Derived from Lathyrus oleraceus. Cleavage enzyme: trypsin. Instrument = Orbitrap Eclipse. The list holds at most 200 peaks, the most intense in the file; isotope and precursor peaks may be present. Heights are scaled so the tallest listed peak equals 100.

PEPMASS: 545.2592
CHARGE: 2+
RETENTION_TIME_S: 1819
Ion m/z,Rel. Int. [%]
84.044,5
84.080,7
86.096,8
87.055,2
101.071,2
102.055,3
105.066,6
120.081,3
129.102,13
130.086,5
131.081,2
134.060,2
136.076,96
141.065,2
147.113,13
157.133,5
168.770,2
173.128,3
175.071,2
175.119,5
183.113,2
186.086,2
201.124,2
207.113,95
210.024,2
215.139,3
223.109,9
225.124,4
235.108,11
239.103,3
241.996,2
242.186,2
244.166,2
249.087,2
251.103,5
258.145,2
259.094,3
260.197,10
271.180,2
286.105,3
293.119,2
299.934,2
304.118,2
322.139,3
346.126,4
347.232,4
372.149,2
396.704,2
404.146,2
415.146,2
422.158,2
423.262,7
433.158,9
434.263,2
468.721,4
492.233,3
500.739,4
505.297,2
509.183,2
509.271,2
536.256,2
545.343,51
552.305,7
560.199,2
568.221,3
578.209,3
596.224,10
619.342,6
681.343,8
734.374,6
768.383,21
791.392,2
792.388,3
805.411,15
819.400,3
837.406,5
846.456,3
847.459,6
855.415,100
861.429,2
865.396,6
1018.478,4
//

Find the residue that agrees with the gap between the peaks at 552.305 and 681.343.
Gap 129.038: glutamate (E), residue mass 129.043.

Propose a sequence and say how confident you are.
AYSSEEYLK [99%]

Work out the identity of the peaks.
immonium E-H2O (84.044); immonium K-NH3 (84.080); immonium L/I (86.096); immonium E (102.055); y1-H2O+ (129.102); y1-NH3+ (130.086); immonium Y (136.076); y1+ (147.113); internal SS (175.071); a2+ (207.113); internal YS-CO (223.109); b2+ (235.108); y2-H2O+ (242.186); internal YS (251.103); internal EE (259.094); y2+ (260.197); b3+ (322.139); internal SEE (346.126); internal EEY-H2O (404.146); internal EEY (422.158); y3+ (423.262); internal SSEE (433.158); y8-H2O++ (500.739); p-H2O++ (536.256); y4+ (552.305); y5+ (681.343); y6+ (768.383); y7-H2O+ (837.406); y7+ (855.415); y8+ (1018.478)

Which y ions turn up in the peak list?
y1, y2, y3, y4, y5, y6, y7 and y8.

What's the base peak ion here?
m/z 855.415 is labelled y7+, which refers to the last 7 residues (SSEEYLK), charge 1+.

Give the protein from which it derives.
Sec-independent protein translocase protein TATB, chloroplastic (TATB, Q94G16, Pisum sativum), residues 197 to 205 (other genes whose proteins hold it: 1).

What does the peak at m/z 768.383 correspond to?
The peak at m/z 768.383 is assigned to y6+, which represents the last 6 residues (SEEYLK), charge 1+.